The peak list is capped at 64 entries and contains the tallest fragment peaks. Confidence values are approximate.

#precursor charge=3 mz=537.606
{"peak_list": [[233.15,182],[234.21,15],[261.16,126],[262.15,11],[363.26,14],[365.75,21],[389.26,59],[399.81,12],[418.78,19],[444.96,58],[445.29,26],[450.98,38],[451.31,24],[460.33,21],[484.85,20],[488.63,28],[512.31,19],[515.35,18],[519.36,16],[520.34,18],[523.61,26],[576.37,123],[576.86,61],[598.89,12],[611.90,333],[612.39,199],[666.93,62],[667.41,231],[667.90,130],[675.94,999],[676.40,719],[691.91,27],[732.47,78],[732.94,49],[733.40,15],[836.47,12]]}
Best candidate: FLQASLDAMRDICK
Confidence in the match: very strong
Chemical formula: C69H115N19O21S2 | Calculated mass: 1609.7956 Da | Explained intensity: 53% | Taxon: Acidithiobacillus caldus | Residues whose order the peaks leave open: S5-D7, A8-K14
Fragment assignments: 836.47: y7, 576.37: y10++ +SLD, 611.90: y11++ +A, 675.94: y12++ +Q, 450.98: y12+++, 732.47: y13++ +L, 261.16: b2 +FL, 389.26: b3 +Q, 666.93: y12-H2O++, 233.15: a2 or y2-NH3

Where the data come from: Organism of origin: Acidithiobacillus caldus. Protein digestion was performed with trypsin. The instrument was LTQ Orbitrap Elite. MS2 resolution: low (0.5 m/z tolerance).